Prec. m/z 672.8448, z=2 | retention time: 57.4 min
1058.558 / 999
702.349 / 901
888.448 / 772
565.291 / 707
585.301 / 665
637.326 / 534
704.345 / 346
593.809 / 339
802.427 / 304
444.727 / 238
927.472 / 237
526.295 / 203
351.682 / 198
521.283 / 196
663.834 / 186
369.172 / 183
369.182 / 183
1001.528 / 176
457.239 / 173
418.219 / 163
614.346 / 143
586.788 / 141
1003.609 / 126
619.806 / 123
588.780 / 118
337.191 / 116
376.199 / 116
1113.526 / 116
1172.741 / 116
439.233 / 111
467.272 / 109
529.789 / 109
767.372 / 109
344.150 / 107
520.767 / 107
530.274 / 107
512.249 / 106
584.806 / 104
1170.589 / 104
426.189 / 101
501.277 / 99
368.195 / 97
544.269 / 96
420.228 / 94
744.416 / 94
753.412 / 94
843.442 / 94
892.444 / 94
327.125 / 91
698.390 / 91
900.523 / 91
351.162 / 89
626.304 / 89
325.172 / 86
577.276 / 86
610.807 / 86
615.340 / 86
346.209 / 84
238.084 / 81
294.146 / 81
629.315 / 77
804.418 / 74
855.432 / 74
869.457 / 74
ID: ASQGLSVHFWGR, 99%
Theoretical neutral mass: 1343.6735 Da
Precursor mass error: +1.2 ppm
Intensity explained: 60%
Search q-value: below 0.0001
Stretches of unproven order: none
Fragment ions: 1058.558 (y9), 702.349 (y5), 888.448 (y7), 565.291 (y4), 585.301 (y10-NH3++), 637.326 (y11++), 593.809 (y10++), 444.727 (y7++), 927.472 (b9), 663.834 (p-H2O++), 1001.528 (y8), 457.239 (b5), 418.219 (y3), 1113.526 (b10), 439.233 (b5-H2O), 529.789 (y9++), 344.150 (b4), 520.767 (y9-H2O++), 584.806 (y10-H2O++), 1170.589 (b11), 501.277 (y8++), 544.269 (b6), 327.125 (b4-NH3), 626.304 (b7-NH3), 577.276 (b11-NH3++)

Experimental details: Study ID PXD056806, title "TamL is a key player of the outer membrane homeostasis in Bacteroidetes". The sample under study is from Flavobacterium johnsoniae. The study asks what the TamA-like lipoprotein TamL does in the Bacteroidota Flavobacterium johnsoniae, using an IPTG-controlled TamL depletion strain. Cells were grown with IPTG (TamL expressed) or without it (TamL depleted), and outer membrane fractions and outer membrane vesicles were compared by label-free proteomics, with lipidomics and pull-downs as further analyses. Sample conditions: medium: CYE medium. Proteins were subjected to digestion with trypsin. The instrument in this experiment was timsTOF Pro.